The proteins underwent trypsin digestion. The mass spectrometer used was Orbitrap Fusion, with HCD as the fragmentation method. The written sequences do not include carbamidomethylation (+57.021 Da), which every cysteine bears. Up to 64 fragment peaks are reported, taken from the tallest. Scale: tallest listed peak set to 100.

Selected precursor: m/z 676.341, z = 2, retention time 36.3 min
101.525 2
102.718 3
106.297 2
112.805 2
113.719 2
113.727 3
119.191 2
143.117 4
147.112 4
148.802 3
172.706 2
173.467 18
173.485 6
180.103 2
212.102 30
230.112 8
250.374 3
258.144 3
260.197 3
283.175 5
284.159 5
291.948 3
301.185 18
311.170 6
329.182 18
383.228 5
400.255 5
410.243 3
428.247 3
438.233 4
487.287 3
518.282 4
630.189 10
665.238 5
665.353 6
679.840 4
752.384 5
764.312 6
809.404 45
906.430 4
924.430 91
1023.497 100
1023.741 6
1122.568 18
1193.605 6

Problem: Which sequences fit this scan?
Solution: {"GTAVVN[+0.9840]GSFEEIK": "99%"}

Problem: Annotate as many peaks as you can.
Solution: y1 (147.112); b3-H2O (212.102); b3 (230.112); y2 (260.197); a4 (301.185); b4-H2O (311.170); b4 (329.182); a5 (400.255); b5-H2O (410.243); b5 (428.247); y4 (518.282); y5 (665.353); y6 (752.384); y7 (809.404); y8 (924.430); y9 (1023.497); y10 (1122.568); y11 (1193.605)

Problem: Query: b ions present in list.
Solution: b3, b4 and b5.

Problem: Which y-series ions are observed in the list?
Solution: y1, y2, y4, y5, y6, y7, y8, y9, y10 and y11.